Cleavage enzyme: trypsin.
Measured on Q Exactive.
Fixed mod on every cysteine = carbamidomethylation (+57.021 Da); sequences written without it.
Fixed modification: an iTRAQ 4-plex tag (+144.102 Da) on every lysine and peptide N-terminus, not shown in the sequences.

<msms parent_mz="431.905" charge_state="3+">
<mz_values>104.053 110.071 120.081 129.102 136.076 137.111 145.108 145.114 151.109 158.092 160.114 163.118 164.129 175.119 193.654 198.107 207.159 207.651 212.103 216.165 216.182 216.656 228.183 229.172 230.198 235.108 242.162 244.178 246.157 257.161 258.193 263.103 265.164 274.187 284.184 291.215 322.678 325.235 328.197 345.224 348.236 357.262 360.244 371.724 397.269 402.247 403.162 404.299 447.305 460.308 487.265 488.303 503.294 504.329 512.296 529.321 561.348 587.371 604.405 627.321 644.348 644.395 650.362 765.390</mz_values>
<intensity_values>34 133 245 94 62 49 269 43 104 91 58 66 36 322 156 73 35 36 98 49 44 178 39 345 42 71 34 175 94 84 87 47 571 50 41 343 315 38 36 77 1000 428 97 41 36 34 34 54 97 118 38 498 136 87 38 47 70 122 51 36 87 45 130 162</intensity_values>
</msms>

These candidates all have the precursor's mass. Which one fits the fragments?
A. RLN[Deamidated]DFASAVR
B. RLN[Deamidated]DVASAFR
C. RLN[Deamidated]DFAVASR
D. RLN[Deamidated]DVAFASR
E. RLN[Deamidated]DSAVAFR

The answer is A. A count of matched b and y ions gives 12 for A, 9 for B, 10 for C, 9 for D and 9 for E.

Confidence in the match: 99%
Peak annotations:
| m/z | ion |
|---|---|
| 120.081 | immonium F |
| 145.108 | cleaved tag |
| 151.109 | b1²⁺ |
| 158.092 | y1-NH3 |
| 175.119 | y1 |
| 207.651 | b2²⁺ |
| 257.161 | y2-NH3 |
| 265.164 | b3²⁺ |
| 274.187 | y2 |
| 322.678 | b4²⁺ |
| 328.197 | y3-NH3 |
| 345.224 | y3 |
| 397.269 | b2-NH3 |
| 503.294 | y5 |
| 512.296 | b3-NH3 |
| 529.321 | b3 |
| 627.321 | b4-NH3 |
| 644.348 | b4 |
| 650.362 | y6 |
| 765.390 | y7 |